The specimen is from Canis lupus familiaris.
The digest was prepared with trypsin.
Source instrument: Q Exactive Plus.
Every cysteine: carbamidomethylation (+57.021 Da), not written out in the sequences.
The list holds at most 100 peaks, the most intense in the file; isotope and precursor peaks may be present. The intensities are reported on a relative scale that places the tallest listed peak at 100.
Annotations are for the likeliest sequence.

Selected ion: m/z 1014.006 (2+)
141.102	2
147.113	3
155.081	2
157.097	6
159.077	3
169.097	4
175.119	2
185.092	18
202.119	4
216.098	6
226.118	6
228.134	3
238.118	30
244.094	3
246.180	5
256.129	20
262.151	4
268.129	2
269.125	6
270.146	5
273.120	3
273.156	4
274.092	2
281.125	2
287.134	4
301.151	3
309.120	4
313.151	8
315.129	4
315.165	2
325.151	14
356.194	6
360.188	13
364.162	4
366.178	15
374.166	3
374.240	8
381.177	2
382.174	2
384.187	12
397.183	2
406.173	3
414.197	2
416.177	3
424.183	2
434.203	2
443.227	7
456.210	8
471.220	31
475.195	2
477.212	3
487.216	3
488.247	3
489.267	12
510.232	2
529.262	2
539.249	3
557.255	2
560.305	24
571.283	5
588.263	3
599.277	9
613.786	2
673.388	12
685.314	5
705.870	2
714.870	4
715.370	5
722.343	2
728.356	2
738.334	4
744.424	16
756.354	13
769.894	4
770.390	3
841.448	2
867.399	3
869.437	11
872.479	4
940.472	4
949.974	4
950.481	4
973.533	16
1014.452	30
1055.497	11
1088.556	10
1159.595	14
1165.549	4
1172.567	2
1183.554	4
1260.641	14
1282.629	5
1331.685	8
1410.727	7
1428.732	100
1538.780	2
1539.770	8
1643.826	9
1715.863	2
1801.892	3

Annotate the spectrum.
147.113 y1, 246.180 y2, 374.240 y3, 489.267 y4, 560.305 y5, 673.388 y6, 744.424 y7, 872.479 y8, 973.533 y9, 1088.556 y10, 1159.595 y11, 1260.641 y12, 1331.685 y13, 1428.732 y14, 714.870 y14++, 1643.826 y16, 1801.892 y18, 949.974 y19++, 226.118 b3, 313.151 b4, 384.187 b5, 471.220 b6, 599.277 b7, 1410.727 y14-H2O, 705.870 y14-H2O++, 1538.780 y15-H2O, 1539.770 y15-NH3, 769.894 y15-H2O++, 366.178 b5-H2O, 356.194 a5, 443.227 a6, 571.283 a7, 141.102 int(AP-CO), 157.097 int(PS-CO), 159.077 int(SA), 169.097 int(AP), 185.092 int(PS), 216.098 int(SQ), 228.134 int(QV), 238.118 int(APS-H2O), 244.094 int(DQ), 256.129 int(APS), 269.125 int(ASQ-H2O), 270.146 int(PAT), 287.134 int(ASQ), 301.151 int(TQA), 315.129 int(ADQ), 374.166 int(SASQ), 414.197 int(ADQV), 416.177 int(ADTQ), 456.210 int(PATAD), 557.255 int(PATADT), 715.370 y14++ M+1, 770.390 y15-H2O++ M+1, 950.481 y19++ M+1

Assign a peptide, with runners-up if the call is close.
GAPSASQPATADTQAIADQVK - 99%